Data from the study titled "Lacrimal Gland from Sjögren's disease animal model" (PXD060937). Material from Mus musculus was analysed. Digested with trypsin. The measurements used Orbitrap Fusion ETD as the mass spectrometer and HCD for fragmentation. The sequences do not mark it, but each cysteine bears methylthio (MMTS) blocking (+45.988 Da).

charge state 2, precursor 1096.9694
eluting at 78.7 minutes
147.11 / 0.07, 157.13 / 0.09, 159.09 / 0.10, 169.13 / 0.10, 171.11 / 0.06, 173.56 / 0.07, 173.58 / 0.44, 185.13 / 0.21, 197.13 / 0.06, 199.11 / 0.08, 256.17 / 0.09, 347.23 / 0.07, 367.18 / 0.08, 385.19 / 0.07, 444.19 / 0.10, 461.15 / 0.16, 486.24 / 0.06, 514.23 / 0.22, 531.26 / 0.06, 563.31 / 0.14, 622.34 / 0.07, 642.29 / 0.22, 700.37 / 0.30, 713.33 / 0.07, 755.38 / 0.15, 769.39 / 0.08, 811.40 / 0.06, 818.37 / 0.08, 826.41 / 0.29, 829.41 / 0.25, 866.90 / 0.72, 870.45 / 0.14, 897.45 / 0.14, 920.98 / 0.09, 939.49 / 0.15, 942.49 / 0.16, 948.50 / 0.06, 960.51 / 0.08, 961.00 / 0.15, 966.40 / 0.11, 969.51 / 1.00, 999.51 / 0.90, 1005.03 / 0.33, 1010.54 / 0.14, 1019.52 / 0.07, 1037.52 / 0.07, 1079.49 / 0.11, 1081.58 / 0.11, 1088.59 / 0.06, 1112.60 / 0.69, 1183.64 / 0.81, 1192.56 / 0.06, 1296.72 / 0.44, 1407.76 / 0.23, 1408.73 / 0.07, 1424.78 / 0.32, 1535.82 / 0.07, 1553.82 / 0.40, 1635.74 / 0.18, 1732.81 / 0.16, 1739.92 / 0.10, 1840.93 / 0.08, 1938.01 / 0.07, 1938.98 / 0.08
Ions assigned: 966.40 (y8) | 1079.49 (y9) | 1635.74 (y15) | 818.37 (y15++) | 1732.81 (y16) | 866.90 (y16++) | 197.13 (b2) | 461.15 (b4) | 169.13 (a2)
Assignment: PVCDPPGSSDLILEEGDCVR (0.85)
PTMs: only the fixed ones
Molecular formula: C89H145N23O33S4
Matched intensity: 14%
Cleavages seen: 5 of 19
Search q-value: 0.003
Protein's organism: Mus musculus
Observed mass: 2191.924 Da